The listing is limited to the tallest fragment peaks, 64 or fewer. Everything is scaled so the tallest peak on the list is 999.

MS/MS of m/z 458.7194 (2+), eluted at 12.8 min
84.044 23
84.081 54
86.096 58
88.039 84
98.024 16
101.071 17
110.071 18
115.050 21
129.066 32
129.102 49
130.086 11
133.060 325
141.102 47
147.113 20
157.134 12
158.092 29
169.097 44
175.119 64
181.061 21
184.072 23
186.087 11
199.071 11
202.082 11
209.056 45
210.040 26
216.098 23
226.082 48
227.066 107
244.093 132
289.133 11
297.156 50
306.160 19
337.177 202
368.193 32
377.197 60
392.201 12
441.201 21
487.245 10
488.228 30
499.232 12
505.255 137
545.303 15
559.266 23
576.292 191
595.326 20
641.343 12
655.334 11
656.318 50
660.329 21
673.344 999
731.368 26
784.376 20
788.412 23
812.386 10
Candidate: DQPAQAMR (prob. 99%)
Modifications: none | Chemical formula: C36H61N13O13S | Precursor mass error: +1.1 ppm | Matched intensity: 72% | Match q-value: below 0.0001 | Source protein: Rhoptry neck protein RON5 (RON5, S8ERS3) | Position in protein: 1224-1231 | Species: Toxoplasma gondii | Stretches of unproven order: D1-Q2
Identified fragments: 175.12 is y1, 306.16 is y2, 377.20 is y3, 505.26 is y4, 576.29 is y5, 673.34 is y6, 337.18 is y6^2, 244.09 is b2, 158.09 is y1-NH3, 289.13 is y2-NH3, 487.25 is y4-H2O, 488.23 is y4-NH3, 559.27 is y5-NH3, 656.32 is y6-NH3, 784.38 is y7-NH3, 226.08 is b2-H2O, 227.07 is b2-NH3, 88.04 is a1, 216.10 is a2, 141.10 is internal PA-CO, 169.10 is internal PA, 297.16 is internal QPA, 368.19 is internal PAQA, 499.23 is internal PAQAM, 84.04 is imm(Q-NH3), 101.07 is imm(Q)

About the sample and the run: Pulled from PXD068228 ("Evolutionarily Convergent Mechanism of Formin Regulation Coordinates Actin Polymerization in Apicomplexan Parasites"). Organism(s): Toxoplasma gondii ME49. Sample conditions: strain: ME49; extract: in-gel tryptic digest. The sample was digested using trypsin. MS instrument: Orbitrap Eclipse.